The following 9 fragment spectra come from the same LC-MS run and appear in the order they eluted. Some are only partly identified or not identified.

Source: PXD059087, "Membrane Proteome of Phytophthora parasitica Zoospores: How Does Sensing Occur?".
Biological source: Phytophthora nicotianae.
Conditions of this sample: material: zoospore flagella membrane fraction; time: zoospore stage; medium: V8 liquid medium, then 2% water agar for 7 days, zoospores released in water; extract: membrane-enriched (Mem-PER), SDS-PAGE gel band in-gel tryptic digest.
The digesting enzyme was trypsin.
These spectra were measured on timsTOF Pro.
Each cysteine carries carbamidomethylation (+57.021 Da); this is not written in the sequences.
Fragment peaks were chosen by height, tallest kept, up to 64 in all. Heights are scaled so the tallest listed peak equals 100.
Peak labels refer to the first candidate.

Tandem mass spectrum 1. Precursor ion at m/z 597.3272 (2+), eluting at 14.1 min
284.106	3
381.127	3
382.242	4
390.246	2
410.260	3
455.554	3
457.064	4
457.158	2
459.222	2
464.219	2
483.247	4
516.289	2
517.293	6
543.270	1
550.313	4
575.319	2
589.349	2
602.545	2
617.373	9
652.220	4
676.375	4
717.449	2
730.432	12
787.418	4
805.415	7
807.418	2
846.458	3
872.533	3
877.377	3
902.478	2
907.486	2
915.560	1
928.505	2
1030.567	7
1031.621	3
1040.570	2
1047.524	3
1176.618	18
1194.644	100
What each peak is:
m/z 730.432: y6
m/z 464.219: b4
m/z 676.375: b6 +VI
m/z 805.415: b7 +E
m/z 1047.524: b9 +LE
Best hit: M(ox)KSTVIELEK (about even, 55%)

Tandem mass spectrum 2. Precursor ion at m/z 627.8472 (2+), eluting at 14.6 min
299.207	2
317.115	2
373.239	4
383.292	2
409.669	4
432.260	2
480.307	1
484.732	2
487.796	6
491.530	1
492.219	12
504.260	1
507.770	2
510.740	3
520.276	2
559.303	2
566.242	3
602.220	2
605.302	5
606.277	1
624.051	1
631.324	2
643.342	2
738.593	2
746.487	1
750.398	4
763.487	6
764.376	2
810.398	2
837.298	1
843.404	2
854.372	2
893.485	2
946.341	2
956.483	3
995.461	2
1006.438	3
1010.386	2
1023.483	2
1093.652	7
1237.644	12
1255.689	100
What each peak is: nothing assigned
Best hit: no confident match

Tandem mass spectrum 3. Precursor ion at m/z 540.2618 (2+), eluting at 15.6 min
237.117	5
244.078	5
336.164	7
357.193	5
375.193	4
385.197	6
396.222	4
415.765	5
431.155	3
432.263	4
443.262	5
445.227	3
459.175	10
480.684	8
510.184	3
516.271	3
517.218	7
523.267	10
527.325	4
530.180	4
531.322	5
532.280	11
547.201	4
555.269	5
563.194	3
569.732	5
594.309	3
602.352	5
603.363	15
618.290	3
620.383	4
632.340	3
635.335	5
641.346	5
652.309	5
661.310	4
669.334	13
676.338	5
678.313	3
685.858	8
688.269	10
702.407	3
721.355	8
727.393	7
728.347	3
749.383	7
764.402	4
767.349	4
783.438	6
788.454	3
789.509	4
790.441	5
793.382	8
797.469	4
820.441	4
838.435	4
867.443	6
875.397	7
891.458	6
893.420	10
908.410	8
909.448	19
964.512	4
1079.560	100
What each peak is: nothing assigned
Best hit: no peptide assigned

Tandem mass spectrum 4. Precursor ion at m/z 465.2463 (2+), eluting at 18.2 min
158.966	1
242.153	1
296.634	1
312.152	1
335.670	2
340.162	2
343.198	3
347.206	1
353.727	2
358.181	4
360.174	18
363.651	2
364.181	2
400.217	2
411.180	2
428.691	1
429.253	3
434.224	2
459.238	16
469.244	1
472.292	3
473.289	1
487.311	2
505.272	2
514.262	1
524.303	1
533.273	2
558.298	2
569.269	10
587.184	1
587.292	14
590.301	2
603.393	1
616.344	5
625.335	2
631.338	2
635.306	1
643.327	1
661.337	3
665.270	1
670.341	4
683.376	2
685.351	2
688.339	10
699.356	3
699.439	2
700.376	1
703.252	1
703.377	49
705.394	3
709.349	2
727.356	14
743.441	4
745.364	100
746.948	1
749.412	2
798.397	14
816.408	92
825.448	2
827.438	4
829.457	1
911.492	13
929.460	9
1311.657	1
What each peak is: nothing assigned
Best hit: no peptide assigned

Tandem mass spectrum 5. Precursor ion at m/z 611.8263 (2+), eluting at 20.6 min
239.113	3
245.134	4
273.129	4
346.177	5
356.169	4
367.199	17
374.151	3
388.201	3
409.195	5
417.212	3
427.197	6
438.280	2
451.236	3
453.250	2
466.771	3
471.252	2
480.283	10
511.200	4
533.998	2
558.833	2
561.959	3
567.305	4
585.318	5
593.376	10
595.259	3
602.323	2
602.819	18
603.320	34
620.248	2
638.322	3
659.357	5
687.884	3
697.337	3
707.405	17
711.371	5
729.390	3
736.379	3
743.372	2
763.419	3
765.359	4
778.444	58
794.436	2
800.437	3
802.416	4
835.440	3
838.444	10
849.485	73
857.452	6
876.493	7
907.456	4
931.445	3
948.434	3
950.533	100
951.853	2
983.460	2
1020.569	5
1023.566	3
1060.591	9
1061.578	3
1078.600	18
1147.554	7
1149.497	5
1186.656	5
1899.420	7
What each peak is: nothing assigned
Best hit: unassigned

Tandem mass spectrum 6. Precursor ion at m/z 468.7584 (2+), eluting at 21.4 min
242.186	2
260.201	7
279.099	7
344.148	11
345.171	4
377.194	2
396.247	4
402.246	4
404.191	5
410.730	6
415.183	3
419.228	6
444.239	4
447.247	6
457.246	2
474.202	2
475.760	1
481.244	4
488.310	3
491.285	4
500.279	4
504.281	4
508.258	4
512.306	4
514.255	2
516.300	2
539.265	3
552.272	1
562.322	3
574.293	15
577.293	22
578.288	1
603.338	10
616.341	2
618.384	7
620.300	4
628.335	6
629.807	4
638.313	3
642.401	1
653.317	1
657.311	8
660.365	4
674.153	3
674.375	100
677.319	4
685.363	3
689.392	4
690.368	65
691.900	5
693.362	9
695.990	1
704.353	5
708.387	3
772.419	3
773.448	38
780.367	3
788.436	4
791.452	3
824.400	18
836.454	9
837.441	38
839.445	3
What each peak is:
m/z 260.201: y2 +LK
m/z 488.310: y4 +ID
m/z 603.338: y5 +D
m/z 674.375: y6 +A
m/z 773.448: y7 +V
m/z 677.319: b6
m/z 242.186: y2-H2O
m/z 344.148: internal DID
m/z 415.183: internal ADID
Best hit: YVADIDLK (more likely than not, 80%)

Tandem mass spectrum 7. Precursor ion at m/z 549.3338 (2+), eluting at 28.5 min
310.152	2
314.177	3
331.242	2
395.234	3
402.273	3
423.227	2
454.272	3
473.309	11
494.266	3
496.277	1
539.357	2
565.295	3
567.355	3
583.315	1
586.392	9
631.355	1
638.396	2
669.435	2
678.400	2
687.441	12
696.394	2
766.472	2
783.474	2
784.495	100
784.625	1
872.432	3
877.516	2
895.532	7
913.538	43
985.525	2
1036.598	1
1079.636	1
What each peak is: nothing assigned
Best hit: no reliable match

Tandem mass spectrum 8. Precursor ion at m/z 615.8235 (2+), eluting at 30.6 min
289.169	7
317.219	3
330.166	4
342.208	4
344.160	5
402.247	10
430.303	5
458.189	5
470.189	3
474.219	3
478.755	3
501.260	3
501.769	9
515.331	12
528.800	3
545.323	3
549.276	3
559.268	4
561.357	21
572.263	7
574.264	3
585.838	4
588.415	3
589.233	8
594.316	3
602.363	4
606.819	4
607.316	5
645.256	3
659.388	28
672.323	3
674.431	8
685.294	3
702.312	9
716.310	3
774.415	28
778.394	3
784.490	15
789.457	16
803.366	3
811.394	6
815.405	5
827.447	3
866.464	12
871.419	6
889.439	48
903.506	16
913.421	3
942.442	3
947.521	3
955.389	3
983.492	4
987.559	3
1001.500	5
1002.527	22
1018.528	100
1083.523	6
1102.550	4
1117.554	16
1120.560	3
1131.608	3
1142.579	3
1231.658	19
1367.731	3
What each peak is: nothing assigned
Best hit: no peptide assigned

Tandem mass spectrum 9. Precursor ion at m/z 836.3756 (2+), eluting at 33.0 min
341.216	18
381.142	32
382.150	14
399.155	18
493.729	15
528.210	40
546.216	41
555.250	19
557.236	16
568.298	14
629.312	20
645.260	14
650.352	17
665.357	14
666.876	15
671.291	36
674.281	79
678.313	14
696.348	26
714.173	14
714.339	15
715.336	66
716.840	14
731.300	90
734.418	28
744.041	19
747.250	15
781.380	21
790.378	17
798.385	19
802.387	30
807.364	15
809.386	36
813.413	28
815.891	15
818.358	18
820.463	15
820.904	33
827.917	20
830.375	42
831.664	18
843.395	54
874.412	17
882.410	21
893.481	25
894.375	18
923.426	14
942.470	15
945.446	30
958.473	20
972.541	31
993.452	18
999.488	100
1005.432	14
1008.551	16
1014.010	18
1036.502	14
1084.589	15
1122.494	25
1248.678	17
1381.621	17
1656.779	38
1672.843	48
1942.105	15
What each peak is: nothing assigned
Best hit: none found